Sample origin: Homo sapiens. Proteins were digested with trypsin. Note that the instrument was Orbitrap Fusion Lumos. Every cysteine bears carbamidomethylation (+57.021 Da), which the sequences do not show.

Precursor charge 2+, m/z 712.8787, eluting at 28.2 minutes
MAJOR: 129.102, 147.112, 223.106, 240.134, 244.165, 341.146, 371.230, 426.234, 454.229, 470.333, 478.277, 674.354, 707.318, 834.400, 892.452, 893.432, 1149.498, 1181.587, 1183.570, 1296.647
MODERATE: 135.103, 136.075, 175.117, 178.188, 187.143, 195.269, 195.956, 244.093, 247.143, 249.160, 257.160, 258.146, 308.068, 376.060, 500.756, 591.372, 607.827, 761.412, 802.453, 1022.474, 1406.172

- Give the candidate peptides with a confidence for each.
  KIYQGEDLPHPK
Match confidence: confident
Other possibilities: none in contention

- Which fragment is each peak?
  129.102 [y1-H2O]; 136.075 [Y immonium]; 147.112 [y1]; 244.165 [y2]; 478.277 [y4]; 834.400 [b7]; 892.452 [y8]; 1181.587 [b10]; 1183.570 [y10]; 1296.647 [y11]

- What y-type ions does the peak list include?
  y1, y2, y4, y8, y10 and y11.

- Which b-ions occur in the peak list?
  b7 and b10.